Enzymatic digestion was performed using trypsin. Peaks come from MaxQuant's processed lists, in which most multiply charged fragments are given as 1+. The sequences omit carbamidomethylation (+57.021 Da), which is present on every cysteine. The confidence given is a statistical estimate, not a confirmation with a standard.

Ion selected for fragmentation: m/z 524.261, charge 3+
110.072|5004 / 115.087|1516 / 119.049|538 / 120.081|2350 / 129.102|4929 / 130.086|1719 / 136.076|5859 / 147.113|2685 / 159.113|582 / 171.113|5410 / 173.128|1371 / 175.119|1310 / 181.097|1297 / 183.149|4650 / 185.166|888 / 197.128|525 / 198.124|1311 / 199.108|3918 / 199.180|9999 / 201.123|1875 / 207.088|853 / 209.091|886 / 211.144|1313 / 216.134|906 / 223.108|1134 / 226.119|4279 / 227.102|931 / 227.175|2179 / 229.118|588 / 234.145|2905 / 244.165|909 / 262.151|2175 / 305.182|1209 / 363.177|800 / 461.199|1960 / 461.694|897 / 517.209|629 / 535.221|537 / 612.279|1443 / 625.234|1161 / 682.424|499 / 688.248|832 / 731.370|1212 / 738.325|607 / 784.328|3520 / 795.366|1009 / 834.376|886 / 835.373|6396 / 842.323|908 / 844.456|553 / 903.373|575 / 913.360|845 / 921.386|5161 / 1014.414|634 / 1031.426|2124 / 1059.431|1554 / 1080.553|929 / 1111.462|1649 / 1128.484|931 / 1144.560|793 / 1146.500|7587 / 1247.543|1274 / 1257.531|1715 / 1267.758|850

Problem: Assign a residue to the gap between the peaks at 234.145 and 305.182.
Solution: Observed 71.037, residue mass 71.037, matched to alanine (A).

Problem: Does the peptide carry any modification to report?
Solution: None to report.

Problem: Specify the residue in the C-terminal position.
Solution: It is lysine (K).

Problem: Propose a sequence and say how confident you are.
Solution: ILPTPQHGDCFASK
Confidence: confident, 99%

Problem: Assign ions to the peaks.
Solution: 110.07 = imm(H), 120.08 = imm(F), 129.10 = y1-H2O+, 130.09 = y1-NH3+, 147.11 = y1+, 171.11 = internal PT-CO, 181.10 = internal PT-H2O, 183.15 = internal LP-CO, 198.12 = internal PQ-CO, 199.11 = internal PT, 199.18 = a2+, 211.14 = internal LP, 216.13 = y2-H2O+, 226.12 = internal PQ, 227.18 = b2+, 234.15 = y2+, 305.18 = y3+, 363.18 = internal PQH, 461.20 = y8++, 535.22 = internal PQHGD, 612.28 = y5+, 784.33 = y7+, 903.37 = y8-H2O+, 921.39 = y8+, 1128.48 = y10-H2O+, 1146.50 = y10+, 1247.54 = y11+